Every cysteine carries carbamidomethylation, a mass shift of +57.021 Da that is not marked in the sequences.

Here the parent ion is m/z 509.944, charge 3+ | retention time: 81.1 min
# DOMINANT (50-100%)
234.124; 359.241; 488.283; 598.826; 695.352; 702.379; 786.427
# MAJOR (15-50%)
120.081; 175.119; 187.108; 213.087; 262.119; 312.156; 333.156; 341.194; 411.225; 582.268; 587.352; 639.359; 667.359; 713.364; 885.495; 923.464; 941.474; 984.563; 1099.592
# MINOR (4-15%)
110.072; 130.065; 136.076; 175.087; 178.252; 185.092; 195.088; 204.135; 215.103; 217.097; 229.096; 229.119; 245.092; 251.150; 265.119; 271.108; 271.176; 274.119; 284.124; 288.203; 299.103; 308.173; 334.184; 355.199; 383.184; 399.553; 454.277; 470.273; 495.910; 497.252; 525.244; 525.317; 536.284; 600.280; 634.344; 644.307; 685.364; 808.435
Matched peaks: 175.119 (y1), 288.203 (y2), 359.241 (y3), 488.283 (y4), 587.352 (y5), 702.379 (y6), 600.280 (b5), 713.364 (b6), 941.474 (b8), 271.176 (y2-NH3), 470.273 (y4-H2O), 525.244 (b4-H2O), 582.268 (b5-H2O), 695.352 (b6-H2O), 808.435 (b7-H2O), 923.464 (b8-H2O), 265.119 (a2), 685.364 (a6), 308.173 (LHG internal), 110.072 (Imm-H), 136.076 (Imm-Y)
Rank 1: EYLHGLIDVEALR - 99%
PTMs: none
Monoisotopic mass: 1526.8093 Da
Matched intensity: 39%
Precursor neutral mass: 1526.810 Da

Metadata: The sample was sourced from Moorella thermoacetica ATCC 39073. The sample: strain: ATCC 39073. Digestion of the proteins employed trypsin. Acquired on Orbitrap Fusion Lumos with HCD.